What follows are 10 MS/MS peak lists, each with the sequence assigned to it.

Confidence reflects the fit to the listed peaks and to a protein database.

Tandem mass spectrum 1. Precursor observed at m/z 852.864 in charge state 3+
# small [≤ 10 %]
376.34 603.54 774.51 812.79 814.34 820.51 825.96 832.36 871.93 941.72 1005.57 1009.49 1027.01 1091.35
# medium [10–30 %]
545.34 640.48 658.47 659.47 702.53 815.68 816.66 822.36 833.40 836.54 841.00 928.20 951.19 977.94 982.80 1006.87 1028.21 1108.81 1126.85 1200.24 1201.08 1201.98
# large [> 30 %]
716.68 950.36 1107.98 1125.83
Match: (+229.16)-ITTIPMTSK(+229.16)PNVIVVQK(+229.16), probability 0.99
Labelled peaks:
ion	m/z
y_13(2+)	950.36
y_16(2+)	1107.98
b_9(2+)	716.68
y_8	1125.83
b_4	658.47
b_13(2+)	928.20
y_8 isotope	1126.85
y_4	702.53
b_14(2+)	977.94
y_5	815.68
b_3	545.34
b_4-H2O	640.48
y_14(2+)	1006.87
b_11(2+)	822.36
b_4 isotope	659.47
b_12(2+)	871.93
b_15(2+)	1027.01
y_3	603.54
b_16(2+)	1091.35
y_1	376.34

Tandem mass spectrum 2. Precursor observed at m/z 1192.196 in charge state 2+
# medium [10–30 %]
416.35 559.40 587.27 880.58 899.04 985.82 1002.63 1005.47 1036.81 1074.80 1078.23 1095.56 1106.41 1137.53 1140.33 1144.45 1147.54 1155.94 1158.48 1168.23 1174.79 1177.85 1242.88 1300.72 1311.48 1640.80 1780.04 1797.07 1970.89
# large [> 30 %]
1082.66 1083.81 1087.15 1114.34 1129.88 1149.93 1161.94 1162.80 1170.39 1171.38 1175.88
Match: (+229.16)-K(+229.16)PLTSSSAAPQRPISTQR, probability 0.90
Labelled peaks:
ion	m/z
y_9	1082.66
y_9 isotope	1083.81
y_17	1797.07
y_12	1311.48
b_4-H2O	880.58
y_17(2+)	899.04
b_5	985.82
b_13	1780.04
b_1 or y_5-NH3	587.27
a_1	559.40

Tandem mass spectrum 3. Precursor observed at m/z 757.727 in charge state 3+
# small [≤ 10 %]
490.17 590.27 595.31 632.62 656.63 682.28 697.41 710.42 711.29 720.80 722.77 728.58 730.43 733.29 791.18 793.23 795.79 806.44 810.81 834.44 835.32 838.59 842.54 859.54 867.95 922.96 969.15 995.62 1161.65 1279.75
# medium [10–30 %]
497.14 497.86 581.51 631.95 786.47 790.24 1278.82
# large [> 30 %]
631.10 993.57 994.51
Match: (+229.16)-VDQFDPFTVPTISFIC(+57.02)R, probability 0.90
Labelled peaks:
ion	m/z
b_9-H2O(2+)	631.10
y_8	993.57
y_8 isotope	994.51
b_9	1278.82
b_12-H2O(2+)	786.47
b_8-H2O(2+)	581.51
y_8(2+)	497.14
b_5	834.44
b_15(2+)	969.15
y_4	595.31
b_8-H2O	1161.65
b_9 isotope	1279.75
y_5	682.28
b_8(2+)	590.27
y_12-H2O(2+)	710.42
a_5	806.44

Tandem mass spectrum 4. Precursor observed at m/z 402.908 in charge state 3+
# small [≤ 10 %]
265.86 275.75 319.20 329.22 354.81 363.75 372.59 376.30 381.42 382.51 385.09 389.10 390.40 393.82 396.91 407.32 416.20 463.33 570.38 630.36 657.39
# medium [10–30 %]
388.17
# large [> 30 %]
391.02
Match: (+229.16)-TAPASSSK(+229.16), probability 0.90
Labelled peaks:
ion	m/z
parent-H2O(3+)	396.91
y_1	376.30
b_6-H2O(2+)	363.75
y_2	463.33
b_4	570.38
b_7(2+)	416.20
y_3(2+)	275.75

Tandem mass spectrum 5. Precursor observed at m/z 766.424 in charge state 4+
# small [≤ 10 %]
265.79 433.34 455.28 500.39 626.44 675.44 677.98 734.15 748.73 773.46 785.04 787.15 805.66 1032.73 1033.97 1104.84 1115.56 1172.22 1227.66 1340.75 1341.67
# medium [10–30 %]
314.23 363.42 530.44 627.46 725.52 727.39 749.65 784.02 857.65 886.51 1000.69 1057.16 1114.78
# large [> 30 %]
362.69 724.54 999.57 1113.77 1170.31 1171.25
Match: (+229.16)-QEGLDGGLPEEVLFGNLDLLPPPGK(+229.16), probability 0.90
Labelled peaks:
ion	m/z
b_20(2+)	1170.31
y_5(2+)	362.69
b_8 or b_17(2+)	999.57
y_5	724.54
b_19(2+)	1113.77
b_13(2+)	784.02
b_14(2+)	857.65
y_4(2+)	314.23
y_5 isotope	725.52
y_4	627.46
b_18(2+)	1057.16
b_7	886.51
y_3	530.44
b_12(2+)	727.39
y_11(2+)	675.44
y_17(2+)	1032.73
y_13(2+)	805.66
b_8(2+)	500.39
y_2	433.34
b_11(2+)	677.98
y_3(2+)	265.79
b_19-H2O(2+)	1104.84

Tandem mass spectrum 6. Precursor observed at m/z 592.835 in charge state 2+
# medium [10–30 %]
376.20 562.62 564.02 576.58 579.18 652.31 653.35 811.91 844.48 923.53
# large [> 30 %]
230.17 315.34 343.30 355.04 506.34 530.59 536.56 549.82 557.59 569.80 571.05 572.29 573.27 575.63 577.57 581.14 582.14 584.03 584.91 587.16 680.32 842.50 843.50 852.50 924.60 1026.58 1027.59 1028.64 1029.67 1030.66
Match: (+229.16)-IYFQAASR, probability 0.99
Labelled peaks:
ion	m/z
y_7	842.50
parent-H2O(2+)	584.03
b_1	343.30
b_2	506.34
b_5	852.50
a_1	315.34
b_6	923.53

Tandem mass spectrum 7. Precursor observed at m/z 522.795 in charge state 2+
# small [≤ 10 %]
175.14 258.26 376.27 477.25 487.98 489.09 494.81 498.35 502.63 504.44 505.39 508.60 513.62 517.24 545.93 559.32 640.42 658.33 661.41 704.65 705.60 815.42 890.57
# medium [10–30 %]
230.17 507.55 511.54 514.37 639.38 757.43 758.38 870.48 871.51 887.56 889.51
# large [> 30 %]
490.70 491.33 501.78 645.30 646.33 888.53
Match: (+229.16)-GPNC(+57.02)VIR, probability 0.90
Labelled peaks:
ion	m/z
b_5	757.43
b_6	870.48
y_6	758.38
b_6 isotope	871.51
b_4	658.33
b_3	498.35
y_1	175.14
y_5	661.41

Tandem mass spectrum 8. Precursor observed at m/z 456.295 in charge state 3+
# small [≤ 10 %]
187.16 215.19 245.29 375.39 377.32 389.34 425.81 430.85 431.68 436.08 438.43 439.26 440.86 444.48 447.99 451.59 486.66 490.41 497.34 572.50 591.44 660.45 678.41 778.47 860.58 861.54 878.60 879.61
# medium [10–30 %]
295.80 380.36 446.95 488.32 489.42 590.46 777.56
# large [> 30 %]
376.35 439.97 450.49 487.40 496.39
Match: (+229.16)-LTFSVTLK(+229.16), probability 0.99
Labelled peaks:
ion	m/z
b_7-H2O(2+)	487.40
y_1	376.35
b_6(2+)	439.97
b_7(2+)	496.39
parent-H2O(3+)	450.49
y_2	489.42
b_5	777.56
y_3(2+)	295.80
y_3	590.46
b_6-H2O(2+)	430.85
y_1 isotope	377.32
b_6-H2O	860.58
b_6	878.60
y_2 isotope	490.41
b_4	678.41
b_5 isotope	778.47
b_2	444.48
b_4-H2O	660.45
b_3	591.44
y_2(2+)	245.29
b_6 isotope	879.61
b_6-H2O isotope	861.54

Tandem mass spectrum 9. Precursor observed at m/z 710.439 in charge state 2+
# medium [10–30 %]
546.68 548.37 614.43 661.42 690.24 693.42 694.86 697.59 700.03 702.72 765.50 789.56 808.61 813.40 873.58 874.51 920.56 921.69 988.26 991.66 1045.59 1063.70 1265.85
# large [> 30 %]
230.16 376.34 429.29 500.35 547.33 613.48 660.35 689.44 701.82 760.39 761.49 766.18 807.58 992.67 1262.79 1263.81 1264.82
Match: (+229.16)-AQAIFLGNK(+229.16), probability 0.99
Labelled peaks:
ion	m/z
parent-H2O(2+)	701.82
y_5	807.58
y_3	547.33
y_4	660.35
b_5	760.39
b_2	429.29
b_4	613.48
y_1	376.34
b_3	500.35
y_5 isotope	808.61
b_6	873.58
y_5-H2O	789.56
y_7	991.66
y_6	920.56
y_3 isotope	548.37

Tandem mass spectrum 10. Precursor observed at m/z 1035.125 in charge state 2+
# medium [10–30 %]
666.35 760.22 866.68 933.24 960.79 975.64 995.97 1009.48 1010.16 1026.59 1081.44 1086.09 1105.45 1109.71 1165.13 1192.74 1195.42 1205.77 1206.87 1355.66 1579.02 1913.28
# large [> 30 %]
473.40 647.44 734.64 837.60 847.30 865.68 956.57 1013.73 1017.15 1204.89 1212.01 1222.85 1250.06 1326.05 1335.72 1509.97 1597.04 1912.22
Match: (+229.16)-FK(+229.16)MPFLSISSPK(+229.16), probability 0.99
Labelled peaks:
ion	m/z
y_9	1204.89
b_3	865.68
y_2	473.40
b_2	734.64
y_11(2+)	847.30
b_10	1597.04
y_4	647.44
b_6	1222.85
a_3	837.60
b_9	1509.97
y_10	1335.72
b_5	1109.71
y_7	960.79
b_3 isotope	866.68
b_10-H2O	1579.02

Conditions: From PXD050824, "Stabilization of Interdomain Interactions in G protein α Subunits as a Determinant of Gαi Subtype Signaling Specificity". Sample source (organism): Homo sapiens. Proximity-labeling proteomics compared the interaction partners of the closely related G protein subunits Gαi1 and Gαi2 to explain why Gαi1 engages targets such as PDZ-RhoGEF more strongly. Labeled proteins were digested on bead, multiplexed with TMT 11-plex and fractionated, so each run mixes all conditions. On-bead tryptic digestion of proximity-labeled proteins, TMT 11-plex labeling, high-pH reversed-phase fractionation into eight fractions; nanoLC C18 50 cm, Orbitrap Fusion with multinotch SPS-MS3 quantitation. Peptides were generated by digestion with trypsin. How were the spectra acquired? On Orbitrap Fusion, using CID. The fragment scans are low resolution (about ±0.5 m/z).